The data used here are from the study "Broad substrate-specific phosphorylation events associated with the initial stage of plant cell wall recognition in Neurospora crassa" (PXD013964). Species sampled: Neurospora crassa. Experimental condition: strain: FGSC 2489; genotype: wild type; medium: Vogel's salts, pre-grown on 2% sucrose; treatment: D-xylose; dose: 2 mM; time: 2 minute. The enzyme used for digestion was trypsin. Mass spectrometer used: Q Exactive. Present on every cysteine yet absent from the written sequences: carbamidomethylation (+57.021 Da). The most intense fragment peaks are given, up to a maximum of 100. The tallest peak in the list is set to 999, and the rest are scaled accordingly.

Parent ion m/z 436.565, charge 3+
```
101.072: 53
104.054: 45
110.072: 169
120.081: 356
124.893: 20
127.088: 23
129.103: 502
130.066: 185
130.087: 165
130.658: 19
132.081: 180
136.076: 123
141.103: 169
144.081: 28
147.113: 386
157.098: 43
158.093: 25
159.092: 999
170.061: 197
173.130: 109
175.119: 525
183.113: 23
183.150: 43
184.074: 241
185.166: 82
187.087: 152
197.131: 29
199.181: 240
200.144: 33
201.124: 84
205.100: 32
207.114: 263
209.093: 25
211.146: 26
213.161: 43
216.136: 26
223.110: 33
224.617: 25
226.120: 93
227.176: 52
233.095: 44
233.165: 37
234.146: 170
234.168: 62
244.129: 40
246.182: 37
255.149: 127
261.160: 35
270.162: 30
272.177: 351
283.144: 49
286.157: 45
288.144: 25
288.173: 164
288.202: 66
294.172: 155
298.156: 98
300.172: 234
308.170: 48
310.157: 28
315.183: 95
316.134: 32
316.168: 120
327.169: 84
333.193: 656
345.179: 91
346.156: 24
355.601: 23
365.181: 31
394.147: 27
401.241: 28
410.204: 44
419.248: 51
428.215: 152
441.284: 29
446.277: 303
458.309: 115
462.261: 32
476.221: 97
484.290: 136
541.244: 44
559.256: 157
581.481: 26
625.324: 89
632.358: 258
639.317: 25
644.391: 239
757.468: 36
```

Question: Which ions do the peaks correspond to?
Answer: imm M = 104.054, y1-H2O = 129.103, y1-NH3 = 130.087, y1 = 147.113, imm W = 159.092, a2 = 216.136, b2-H2O = 226.120, b2 = 244.129, y4-NH3++ = 308.170, y2-H2O = 315.183, y2-NH3 = 316.168, b3-H2O = 327.169, y2 = 333.193, b3 = 345.179, y3 = 446.277, b4 = 476.221, b5-H2O = 559.256, y4 = 632.358

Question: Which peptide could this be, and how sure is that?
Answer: DKTMTVWLWK
Assignment confidence: near certain, 99%